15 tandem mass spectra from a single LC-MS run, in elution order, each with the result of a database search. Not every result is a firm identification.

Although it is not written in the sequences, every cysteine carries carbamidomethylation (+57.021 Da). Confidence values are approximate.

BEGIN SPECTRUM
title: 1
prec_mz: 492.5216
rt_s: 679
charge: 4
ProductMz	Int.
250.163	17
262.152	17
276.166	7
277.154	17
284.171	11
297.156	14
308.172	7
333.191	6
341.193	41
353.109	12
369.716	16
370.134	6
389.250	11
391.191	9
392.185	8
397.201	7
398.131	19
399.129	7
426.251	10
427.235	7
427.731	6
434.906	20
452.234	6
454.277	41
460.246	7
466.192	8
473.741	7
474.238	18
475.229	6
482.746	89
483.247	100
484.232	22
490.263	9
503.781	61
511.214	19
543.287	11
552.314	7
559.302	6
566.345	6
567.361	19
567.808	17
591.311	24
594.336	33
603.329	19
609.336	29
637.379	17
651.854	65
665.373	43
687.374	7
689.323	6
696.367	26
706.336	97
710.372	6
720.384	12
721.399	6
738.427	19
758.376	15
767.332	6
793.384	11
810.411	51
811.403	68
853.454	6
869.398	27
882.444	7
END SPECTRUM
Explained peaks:
262.152 b5++
297.156 int PAQ
308.172 b3-NH3+
333.191 b7++
434.906 y13+++
503.781 y10++
559.302 y11-NH3++
566.345 a6+
567.808 y11++
594.336 b6+
603.329 y12++
637.379 a7+
651.854 y13++
665.373 b7+
687.374 y14++
First choice: RPATPAAPAQPAGPRPNAAR - 90%
Mods: none

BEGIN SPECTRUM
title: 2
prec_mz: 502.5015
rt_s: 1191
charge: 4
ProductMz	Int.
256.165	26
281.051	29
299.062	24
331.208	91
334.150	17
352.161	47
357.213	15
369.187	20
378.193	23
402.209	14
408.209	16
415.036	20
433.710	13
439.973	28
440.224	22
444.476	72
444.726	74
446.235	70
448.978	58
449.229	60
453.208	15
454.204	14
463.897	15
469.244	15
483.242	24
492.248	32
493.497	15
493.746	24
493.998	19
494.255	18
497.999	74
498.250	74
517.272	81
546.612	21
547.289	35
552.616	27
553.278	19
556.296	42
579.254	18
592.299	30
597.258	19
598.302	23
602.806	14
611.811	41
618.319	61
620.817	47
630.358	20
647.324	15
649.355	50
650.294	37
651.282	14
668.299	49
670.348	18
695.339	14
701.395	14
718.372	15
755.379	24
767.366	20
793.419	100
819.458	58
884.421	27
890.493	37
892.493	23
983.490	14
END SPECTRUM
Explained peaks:
331.208 y3+
334.150 b3-H2O+
352.161 b3+
357.213 int VEK
369.187 y7-H2O++
378.193 y7++
433.710 y8-H2O++
446.235 y4+
448.978 y17++++
449.229 y17++++ isotope
453.208 b4+
463.897 b13+++
483.242 y9-H2O++
492.248 y9++
497.999 precursor-H2O++++
498.250 precursor-NH3++++
517.272 y5+
547.289 y10-H2O++
552.616 y16+++
556.296 y10++
579.254 b6-H2O+
597.258 b6+
598.302 y17+++
611.811 y11-H2O++
618.319 y6+
620.817 y11++
650.294 b7-H2O+
668.299 b7+
670.348 y12++
695.339 b13++
755.379 y7+
767.366 b8+
884.421 y8+
983.490 y9+
First choice: DVHTGSAVEKVEHTADGVR - 99%
Mods: none

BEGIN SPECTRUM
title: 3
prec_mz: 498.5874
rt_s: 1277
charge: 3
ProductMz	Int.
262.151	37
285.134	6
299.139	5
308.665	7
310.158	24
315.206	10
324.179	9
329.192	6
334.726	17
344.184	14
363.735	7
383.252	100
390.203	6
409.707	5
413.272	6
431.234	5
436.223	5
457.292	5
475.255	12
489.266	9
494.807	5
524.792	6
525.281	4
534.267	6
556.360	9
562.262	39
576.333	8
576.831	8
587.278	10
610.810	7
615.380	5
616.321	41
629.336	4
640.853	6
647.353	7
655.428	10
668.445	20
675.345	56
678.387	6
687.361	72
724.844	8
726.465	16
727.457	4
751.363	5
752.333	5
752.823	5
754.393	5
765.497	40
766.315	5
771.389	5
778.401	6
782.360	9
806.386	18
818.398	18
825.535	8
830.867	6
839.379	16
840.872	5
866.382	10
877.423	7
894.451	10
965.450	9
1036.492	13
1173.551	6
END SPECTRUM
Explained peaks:
262.151 y2+
308.665 y3++
344.184 y4++
409.707 y5++
534.267 a4+
562.262 b4+
616.321 y3+
647.353 a5+
675.345 b5+
687.361 y4+
806.386 b6+
818.398 y5+
877.423 b7+
First choice: FREELMAK[Biotin]SR isolated at M+1 - 90%
Mods: biotinylation on K8

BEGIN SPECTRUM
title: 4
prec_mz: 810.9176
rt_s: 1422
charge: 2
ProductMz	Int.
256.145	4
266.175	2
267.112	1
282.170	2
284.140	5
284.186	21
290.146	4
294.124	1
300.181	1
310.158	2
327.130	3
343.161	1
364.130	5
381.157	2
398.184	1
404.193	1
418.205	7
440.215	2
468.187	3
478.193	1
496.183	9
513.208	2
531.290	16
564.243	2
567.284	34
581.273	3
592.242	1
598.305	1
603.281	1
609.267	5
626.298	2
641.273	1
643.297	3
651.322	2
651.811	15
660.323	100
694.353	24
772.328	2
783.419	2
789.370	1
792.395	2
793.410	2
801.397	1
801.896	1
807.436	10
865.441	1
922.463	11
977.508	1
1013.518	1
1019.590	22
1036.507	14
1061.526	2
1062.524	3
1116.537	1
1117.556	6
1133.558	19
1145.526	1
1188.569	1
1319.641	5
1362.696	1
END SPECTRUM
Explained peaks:
404.193 b5+
792.395 y7+
801.397 precursor-H2O++
801.896 precursor-NH3++
1117.556 y10+
First choice: AGGAFVPLDASYPAQR isolated at M+1 - 50%

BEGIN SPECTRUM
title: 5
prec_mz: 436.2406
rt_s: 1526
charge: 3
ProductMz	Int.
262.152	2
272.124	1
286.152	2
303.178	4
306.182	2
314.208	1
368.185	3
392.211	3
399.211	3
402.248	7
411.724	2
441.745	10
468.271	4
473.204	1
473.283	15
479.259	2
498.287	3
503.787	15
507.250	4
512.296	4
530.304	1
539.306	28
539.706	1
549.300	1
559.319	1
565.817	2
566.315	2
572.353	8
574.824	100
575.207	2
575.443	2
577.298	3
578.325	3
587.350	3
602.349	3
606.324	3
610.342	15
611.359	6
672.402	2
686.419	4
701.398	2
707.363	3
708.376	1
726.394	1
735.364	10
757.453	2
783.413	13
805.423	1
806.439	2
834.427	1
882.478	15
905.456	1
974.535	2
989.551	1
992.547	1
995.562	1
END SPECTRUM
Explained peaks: -
First choice: no confident match

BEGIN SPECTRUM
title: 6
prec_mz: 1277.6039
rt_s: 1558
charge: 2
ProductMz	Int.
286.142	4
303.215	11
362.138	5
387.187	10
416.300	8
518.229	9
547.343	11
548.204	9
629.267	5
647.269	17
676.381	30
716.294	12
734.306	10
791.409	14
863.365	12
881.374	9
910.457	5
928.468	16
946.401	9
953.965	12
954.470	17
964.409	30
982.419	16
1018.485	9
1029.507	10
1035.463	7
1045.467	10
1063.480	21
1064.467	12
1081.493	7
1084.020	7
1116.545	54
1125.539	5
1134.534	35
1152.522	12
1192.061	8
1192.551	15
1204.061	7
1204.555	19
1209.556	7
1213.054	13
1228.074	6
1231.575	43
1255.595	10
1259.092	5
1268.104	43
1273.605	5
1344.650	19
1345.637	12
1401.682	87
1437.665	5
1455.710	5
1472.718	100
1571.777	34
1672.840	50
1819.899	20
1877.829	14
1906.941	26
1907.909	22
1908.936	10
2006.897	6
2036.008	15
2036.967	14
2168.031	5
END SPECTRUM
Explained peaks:
286.142 b3+
303.215 y2+
362.138 int TME
387.187 b4+
416.300 y3+
518.229 b5+
547.343 y4+
629.267 b6-H2O+
647.269 b6+
676.381 y5+
716.294 b7-H2O+
734.306 b7+
791.409 y6+
863.365 b8-H2O+
881.374 b8+
910.457 y16++
928.468 y7+
953.965 y17++
954.470 y17++ isotope
964.409 b9-H2O+
982.419 b9+
1018.485 y18++
1029.507 y8+
1063.480 b10-H2O+
1081.493 b10+
1084.020 y19++
1116.545 y9+
1125.539 y20-H2O++
1134.534 y20++
1152.522 b11+
1192.061 y21++
1204.061 b22++
1204.555 b22++ isotope
1209.556 b12+
1231.575 y10+
1268.104 precursor-H2O++
1344.650 y11+
1401.682 y12+
1437.665 b14+
1455.710 y13-NH3+
1472.718 y13+
1571.777 y14+
1672.840 y15+
1819.899 y16+
1877.829 b18+
1906.941 y17+
2006.897 b19+
2036.008 y18+
First choice: VADTMESFTVAGIDSTHDEMLRK isolated at M+1 - 99%
Mods: none

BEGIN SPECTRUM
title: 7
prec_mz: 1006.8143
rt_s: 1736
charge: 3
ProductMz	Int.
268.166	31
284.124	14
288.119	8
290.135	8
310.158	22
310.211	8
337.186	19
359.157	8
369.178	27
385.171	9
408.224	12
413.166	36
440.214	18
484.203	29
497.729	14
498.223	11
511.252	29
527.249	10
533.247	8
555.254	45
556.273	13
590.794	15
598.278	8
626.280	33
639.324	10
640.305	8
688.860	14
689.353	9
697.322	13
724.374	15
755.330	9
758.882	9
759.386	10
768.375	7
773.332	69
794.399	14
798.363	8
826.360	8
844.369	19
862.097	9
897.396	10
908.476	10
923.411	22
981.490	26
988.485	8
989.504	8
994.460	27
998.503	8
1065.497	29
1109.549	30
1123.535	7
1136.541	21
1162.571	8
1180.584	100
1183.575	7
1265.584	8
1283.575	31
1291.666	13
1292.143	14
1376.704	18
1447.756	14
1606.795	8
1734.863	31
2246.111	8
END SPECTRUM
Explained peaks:
268.166 b3+
284.124 int PEG
288.119 int SAE
290.135 y3+
310.211 int PLV
359.157 int ASAE
369.178 int AEPA
385.171 int SAEP
413.166 int PEGE
440.214 int PAAEA
484.203 int PEGEA
511.252 b8-NH3++
590.794 b10++
639.324 b11++
688.860 b12++
724.374 b13++
758.882 b14-H2O++
759.386 b14-NH3++
773.332 y8+
794.399 b15-H2O++
826.360 y9-H2O+
844.369 y9+
897.396 y10-H2O+
981.490 b7+
1109.549 b9+
1162.571 b10-H2O+
1180.584 b10+
1283.575 y14+
1376.704 b12+
1447.756 b13+
1734.863 b16+
First choice: GPLVEMK[Biotin]GAAPVASAEPAAEAAPEGEAAAE isolated at M+1 - 40%

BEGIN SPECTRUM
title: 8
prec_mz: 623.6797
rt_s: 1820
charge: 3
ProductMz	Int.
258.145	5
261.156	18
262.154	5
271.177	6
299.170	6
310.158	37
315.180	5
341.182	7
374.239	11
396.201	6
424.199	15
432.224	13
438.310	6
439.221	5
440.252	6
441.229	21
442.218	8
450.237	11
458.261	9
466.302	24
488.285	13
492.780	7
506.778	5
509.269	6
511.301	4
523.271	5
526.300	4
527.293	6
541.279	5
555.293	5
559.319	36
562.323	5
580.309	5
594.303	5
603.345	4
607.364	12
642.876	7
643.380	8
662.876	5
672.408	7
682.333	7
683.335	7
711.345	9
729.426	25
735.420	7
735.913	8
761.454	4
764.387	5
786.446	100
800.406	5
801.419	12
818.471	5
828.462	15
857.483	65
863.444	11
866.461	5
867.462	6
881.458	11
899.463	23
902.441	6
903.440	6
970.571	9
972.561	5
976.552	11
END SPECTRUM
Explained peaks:
258.145 b3+
261.156 y3+
299.170 int IAN
341.182 b4-H2O+
374.239 y4+
440.252 b5-H2O+
441.229 b7-H2O++
450.237 b7++
458.261 b5+
488.285 y5+
506.778 b8++
523.271 int VSK[Biotin]-H2O
541.279 int VSK[Biotin]
555.293 int SK[Biotin]I
559.319 y6+
662.876 y12++
672.408 y7+
729.426 y8+
786.446 y9+
857.483 y10+
881.458 b7-H2O+
899.463 b7+
970.571 y11+
First choice: VASTVSK[Biotin]IAGGIANIGGK - 90%
Mods: biotinylation on K7

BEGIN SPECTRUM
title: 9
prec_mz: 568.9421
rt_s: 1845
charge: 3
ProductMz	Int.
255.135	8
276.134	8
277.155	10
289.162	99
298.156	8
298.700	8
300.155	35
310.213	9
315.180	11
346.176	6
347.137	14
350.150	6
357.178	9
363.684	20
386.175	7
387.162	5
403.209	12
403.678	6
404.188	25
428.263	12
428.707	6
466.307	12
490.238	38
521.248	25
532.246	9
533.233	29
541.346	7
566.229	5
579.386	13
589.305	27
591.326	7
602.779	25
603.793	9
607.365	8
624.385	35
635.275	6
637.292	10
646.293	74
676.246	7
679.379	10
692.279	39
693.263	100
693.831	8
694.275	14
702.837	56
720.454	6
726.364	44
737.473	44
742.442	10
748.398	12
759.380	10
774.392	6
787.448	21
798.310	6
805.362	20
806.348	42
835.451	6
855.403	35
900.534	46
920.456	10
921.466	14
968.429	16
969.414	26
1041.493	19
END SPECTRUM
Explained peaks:
289.162 y3+
300.155 b3+
350.150 int YW
363.684 y7++
386.175 y4-NH3+
403.209 y4+
490.238 y5+
521.248 y9++
566.229 int SYWE
589.305 y6+
602.779 y10++
637.292 y11-H2O++
646.293 y11++
693.831 y12-H2O++
702.837 y12++
726.364 y7+
759.380 y13++
855.403 y8+
1041.493 y9+
First choice: DALLSYWEHVSNGGR isolated at M+1 - 99%
Mods: none

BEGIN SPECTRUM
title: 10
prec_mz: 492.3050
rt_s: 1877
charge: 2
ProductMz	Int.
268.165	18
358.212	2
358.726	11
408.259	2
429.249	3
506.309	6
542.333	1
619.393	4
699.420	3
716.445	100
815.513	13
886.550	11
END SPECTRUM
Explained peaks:
268.165 b3+
358.212 int PLF
358.726 y6++
408.259 y7++
429.249 int PLFA
506.309 y4+
542.333 int PLFAI
619.393 y5+
699.420 y6-NH3+
716.445 y6+
815.513 y7+
886.550 y8+
First choice: PAVPLFAIR - 99%
Mods: none

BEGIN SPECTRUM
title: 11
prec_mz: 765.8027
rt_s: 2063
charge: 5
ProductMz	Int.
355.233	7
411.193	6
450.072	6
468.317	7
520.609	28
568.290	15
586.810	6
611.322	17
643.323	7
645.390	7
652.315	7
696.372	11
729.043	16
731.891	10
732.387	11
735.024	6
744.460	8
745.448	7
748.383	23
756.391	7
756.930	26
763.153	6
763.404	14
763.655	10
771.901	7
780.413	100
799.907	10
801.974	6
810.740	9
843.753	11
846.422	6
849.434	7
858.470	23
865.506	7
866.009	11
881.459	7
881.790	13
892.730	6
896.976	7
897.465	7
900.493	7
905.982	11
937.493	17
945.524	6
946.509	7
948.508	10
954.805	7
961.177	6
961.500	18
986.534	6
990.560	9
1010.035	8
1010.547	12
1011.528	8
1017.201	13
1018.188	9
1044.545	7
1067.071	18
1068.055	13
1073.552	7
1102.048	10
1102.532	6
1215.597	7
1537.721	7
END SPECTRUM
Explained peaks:
355.233 b4+
468.317 b5+
520.609 y15+++
696.372 y13++
731.891 y14++
732.387 y14++ isotope
771.901 y15-NH3++
780.413 y15++
858.470 y8+
865.506 b17++
866.009 b17++ isotope
945.524 b18++
1010.035 b19++
1067.071 b20++
1102.532 y21-H2O++
First choice: VIAALKPPFPVHAFIGACENMPAGNAYKPGDILTSR isolated at M+2 - 90%
Mods: only the fixed ones

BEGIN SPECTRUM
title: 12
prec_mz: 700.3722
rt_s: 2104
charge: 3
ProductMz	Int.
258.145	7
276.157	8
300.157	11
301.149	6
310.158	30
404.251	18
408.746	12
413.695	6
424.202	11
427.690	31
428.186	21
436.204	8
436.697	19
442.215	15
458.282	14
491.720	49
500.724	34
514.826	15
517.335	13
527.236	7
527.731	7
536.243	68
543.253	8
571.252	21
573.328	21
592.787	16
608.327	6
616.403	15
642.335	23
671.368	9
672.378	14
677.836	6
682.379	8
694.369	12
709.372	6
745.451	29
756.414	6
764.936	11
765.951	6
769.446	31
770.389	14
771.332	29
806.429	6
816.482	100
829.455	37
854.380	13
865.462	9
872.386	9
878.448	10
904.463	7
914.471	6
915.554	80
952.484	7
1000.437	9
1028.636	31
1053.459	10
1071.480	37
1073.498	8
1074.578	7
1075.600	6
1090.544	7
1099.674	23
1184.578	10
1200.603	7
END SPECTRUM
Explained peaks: -
First choice: no confident match

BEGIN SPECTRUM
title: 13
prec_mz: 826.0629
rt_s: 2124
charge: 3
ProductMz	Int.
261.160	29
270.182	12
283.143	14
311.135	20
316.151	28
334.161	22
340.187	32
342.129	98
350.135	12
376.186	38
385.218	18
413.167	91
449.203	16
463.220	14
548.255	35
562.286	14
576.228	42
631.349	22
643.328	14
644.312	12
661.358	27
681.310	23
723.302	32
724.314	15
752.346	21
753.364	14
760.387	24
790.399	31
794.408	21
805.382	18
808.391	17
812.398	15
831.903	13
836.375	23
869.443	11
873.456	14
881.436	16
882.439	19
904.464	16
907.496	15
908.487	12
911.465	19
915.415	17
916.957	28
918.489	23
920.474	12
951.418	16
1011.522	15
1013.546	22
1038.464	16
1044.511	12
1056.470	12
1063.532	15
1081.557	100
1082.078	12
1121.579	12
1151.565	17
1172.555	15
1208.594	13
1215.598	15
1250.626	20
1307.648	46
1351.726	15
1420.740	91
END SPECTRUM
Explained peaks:
270.182 b3+
316.151 y3-H2O+
334.161 y3+
340.187 int PEL
342.129 int PED
350.135 int DAY
376.186 int FLD
413.167 int PEDA
463.220 y4-H2O+
576.228 int PEDAY
661.358 b6+
681.310 int PELPED
723.302 int PEDAYF
790.399 b7+
881.436 b15++
916.957 b16++
918.489 b8+
1056.470 y9+
1081.557 b9+
1307.648 b11+
1420.740 b12+
First choice: AVVDYLEKYPELPEDAYFLDS - 99%
Mods: none

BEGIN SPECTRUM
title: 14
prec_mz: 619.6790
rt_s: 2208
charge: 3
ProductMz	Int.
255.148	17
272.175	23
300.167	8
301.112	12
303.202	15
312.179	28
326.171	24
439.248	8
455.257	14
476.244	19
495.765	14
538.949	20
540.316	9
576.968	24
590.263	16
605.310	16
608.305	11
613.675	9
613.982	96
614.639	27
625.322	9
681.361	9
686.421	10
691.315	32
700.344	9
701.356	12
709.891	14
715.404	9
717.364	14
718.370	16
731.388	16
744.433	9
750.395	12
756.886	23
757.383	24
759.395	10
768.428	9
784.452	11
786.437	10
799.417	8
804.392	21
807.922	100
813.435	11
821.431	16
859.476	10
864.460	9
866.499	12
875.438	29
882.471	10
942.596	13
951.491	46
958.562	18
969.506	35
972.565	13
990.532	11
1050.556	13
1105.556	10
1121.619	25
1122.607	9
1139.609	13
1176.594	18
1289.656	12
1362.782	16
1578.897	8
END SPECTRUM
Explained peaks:
303.202 y3+
326.171 int LPD
495.765 y9++
538.949 y15+++
613.675 precursor-NH3+++
731.388 y7+
750.395 y14-H2O++
759.395 y14++
799.417 y15-NH3++
807.922 y15++
859.476 y8+
864.460 y16++
866.499 b8+
990.532 y9+
1105.556 y10+
1176.594 y11+
1289.656 y12+
First choice: KLPDILADMKEVAEGVK isolated at M+1 - 99%
Mods: none

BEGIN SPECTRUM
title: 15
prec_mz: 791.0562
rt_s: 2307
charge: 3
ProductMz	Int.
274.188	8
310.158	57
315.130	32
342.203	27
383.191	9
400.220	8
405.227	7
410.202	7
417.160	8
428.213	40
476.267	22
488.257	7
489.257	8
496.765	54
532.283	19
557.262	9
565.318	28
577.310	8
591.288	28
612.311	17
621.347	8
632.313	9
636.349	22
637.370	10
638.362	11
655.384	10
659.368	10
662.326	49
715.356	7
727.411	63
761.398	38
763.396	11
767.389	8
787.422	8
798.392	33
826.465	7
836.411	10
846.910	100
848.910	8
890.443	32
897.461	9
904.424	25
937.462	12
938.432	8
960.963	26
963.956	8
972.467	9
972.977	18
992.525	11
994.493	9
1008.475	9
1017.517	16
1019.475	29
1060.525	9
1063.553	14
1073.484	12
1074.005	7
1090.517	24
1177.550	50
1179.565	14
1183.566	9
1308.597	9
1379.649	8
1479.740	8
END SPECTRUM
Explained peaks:
274.188 y2+
315.130 b3+
400.220 a4+
405.227 y3+
410.202 b4-H2O+
417.160 int SAEE
428.213 b4+
476.267 y4+
488.257 b7-NH3++
496.765 b7++
532.283 b8++
565.318 int PLK[Biotin]
591.288 y5+
632.313 b10-H2O++
636.349 int PLK[Biotin]A
638.362 b6+
662.326 y6+
761.398 y7+
767.389 int PLK[Biotin]AM
846.910 b14-NH3++
890.443 y8+
963.956 y16-NH3++
972.467 y16++
972.977 y16++ isotope
992.525 b7+
1019.475 y9+
1063.553 b8+
1073.484 y10-NH3+
1090.517 y10+
1177.550 y11+
1308.597 y12+
1379.649 y13+
First choice: QDAIPLK[Biotin]AMSAEEVADAMVR - 90%
Mods: biotinylation on K7

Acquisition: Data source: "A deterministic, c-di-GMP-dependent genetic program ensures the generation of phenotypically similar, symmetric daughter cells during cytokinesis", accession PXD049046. Organism: Myxococcus xanthus. Recorded for this sample: material: cells; treatment: biotin 100 µM and cephalexin 35 µg/ml; time: 4 h; medium: 1% CTT liquid medium; extract: streptavidin enrichment of biotinylated proteins, on-bead tryptic digest. Digestion protease: trypsin. Setup: Orbitrap Exploris 480, HCD.